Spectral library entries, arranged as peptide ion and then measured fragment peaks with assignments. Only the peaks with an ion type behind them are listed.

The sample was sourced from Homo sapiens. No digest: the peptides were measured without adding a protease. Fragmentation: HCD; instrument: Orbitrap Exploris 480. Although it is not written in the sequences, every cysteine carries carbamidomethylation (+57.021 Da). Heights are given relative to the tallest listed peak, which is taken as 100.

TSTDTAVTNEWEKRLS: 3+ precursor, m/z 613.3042
{"mz": 143.118, "i": 16} AV-CO internal
{"mz": 145.098, "i": 10} TA-CO internal
{"mz": 159.092, "i": 16} W immonium
{"mz": 161.092, "i": 100} a2
{"mz": 171.077, "i": 34} b2-H2O
{"mz": 171.113, "i": 11} AV internal
{"mz": 173.092, "i": 17} TA internal
{"mz": 189.087, "i": 74} b2
{"mz": 199.071, "i": 14} TD-H2O internal
{"mz": 201.124, "i": 8} y2-H2O
{"mz": 216.099, "i": 10} TN internal
{"mz": 217.082, "i": 25} TD internal
{"mz": 270.109, "i": 17} DTA-H2O internal
{"mz": 272.125, "i": 13} b3-H2O
{"mz": 272.162, "i": 8} TAV internal
{"mz": 288.118, "i": 10} DTA internal
{"mz": 300.119, "i": 14} TDT-H2O internal
{"mz": 318.131, "i": 14} TDT internal
{"mz": 345.142, "i": 8} TNE internal
{"mz": 375.239, "i": 15} y3
{"mz": 389.167, "i": 13} TDTA internal
{"mz": 503.331, "i": 29} y4
{"mz": 531.275, "i": 10} y8^2
{"mz": 581.797, "i": 50} y9^2
{"mz": 631.332, "i": 46} y10^2
{"mz": 632.372, "i": 25} y5
{"mz": 666.851, "i": 43} y11^2
{"mz": 708.370, "i": 10} y12-H2O^2
{"mz": 717.374, "i": 52} y12^2
{"mz": 765.883, "i": 9} y13-H2O^2
{"mz": 766.386, "i": 13} y13-H2O^2 M+1
{"mz": 774.888, "i": 30} y13^2
{"mz": 816.405, "i": 11} y14-H2O^2
{"mz": 818.453, "i": 43} y6
{"mz": 825.412, "i": 42} y14^2
{"mz": 868.932, "i": 12} y15^2
{"mz": 1044.512, "i": 9} y8-NH3
{"mz": 1061.536, "i": 39} y8
{"mz": 1145.558, "i": 14} y9-NH3
{"mz": 1162.587, "i": 87} y9
{"mz": 1261.656, "i": 23} y10
{"mz": 1332.693, "i": 9} y11
Confidence in the match: 0.99

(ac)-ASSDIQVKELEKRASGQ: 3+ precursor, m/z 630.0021
{"mz": 114.055, "i": 47} b1
{"mz": 129.066, "i": 11} y1-H2O
{"mz": 130.050, "i": 9} y1-NH3
{"mz": 147.077, "i": 27} y1
{"mz": 157.061, "i": 9} SS-H2O internal
{"mz": 175.072, "i": 12} SS internal
{"mz": 183.076, "i": 11} b2-H2O
{"mz": 201.087, "i": 22} b2
{"mz": 242.150, "i": 9} IQ internal
{"mz": 270.109, "i": 12} b3-H2O
{"mz": 272.088, "i": 19} SSD-H2O internal
{"mz": 290.099, "i": 27} SSD internal
{"mz": 357.177, "i": 9} DIQ internal
{"mz": 385.134, "i": 10} b4-H2O
{"mz": 403.144, "i": 5} b4
{"mz": 444.209, "i": 6} SDIQ internal
{"mz": 518.266, "i": 13} y5
{"mz": 563.304, "i": 12} y15^3
{"mz": 573.318, "i": 19} y10^2
{"mz": 592.315, "i": 19} y16^3
{"mz": 592.650, "i": 24} y16^3 M+1
{"mz": 622.852, "i": 26} y11^2
{"mz": 623.992, "i": 8} p-H2O^3
{"mz": 646.364, "i": 22} y6
{"mz": 677.877, "i": 17} y12-H2O^2
{"mz": 678.371, "i": 33} y12-NH3^2
{"mz": 686.882, "i": 31} y12^2
{"mz": 743.424, "i": 39} y13^2
{"mz": 775.406, "i": 20} y7
{"mz": 792.429, "i": 11} y14-NH3^2
{"mz": 800.937, "i": 49} y14^2
{"mz": 835.446, "i": 7} y15-H2O^2
{"mz": 835.942, "i": 9} y15-NH3^2
{"mz": 844.453, "i": 50} y15^2
{"mz": 878.965, "i": 7} y16-H2O^2
{"mz": 879.459, "i": 12} y16-NH3^2
{"mz": 887.971, "i": 75} y16^2
{"mz": 888.473, "i": 100} y16^2 M+1
{"mz": 1017.534, "i": 29} y9
{"mz": 1145.629, "i": 27} y10
{"mz": 1244.699, "i": 11} y11
Confidence in the match: 0.99

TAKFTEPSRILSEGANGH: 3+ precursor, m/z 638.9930
{"mz": 110.071, "i": 100} H immonium
{"mz": 120.081, "i": 25} F immonium
{"mz": 145.097, "i": 40} a2
{"mz": 155.082, "i": 12} b2-H2O
{"mz": 156.077, "i": 81} y1
{"mz": 173.092, "i": 19} b2
{"mz": 213.099, "i": 34} y2
{"mz": 283.176, "i": 17} b3-H2O
{"mz": 301.187, "i": 8} b3
{"mz": 327.138, "i": 14} y3
{"mz": 448.257, "i": 17} b4
{"mz": 455.200, "i": 10} y5
{"mz": 581.632, "i": 17} y16^3
{"mz": 581.964, "i": 22} y16^3 M+1
{"mz": 610.809, "i": 12} y12-NH3^2
{"mz": 619.319, "i": 44} y12^2
{"mz": 671.281, "i": 9} y7
{"mz": 683.837, "i": 11} y13^2
{"mz": 725.853, "i": 10} y14-NH3^2
{"mz": 734.364, "i": 47} y14^2
{"mz": 798.897, "i": 8} y15-H2O^2
{"mz": 799.386, "i": 22} y15-NH3^2
{"mz": 807.897, "i": 62} y15^2
{"mz": 871.949, "i": 13} y16^2
{"mz": 1237.615, "i": 10} y12
Confidence in the match: 0.99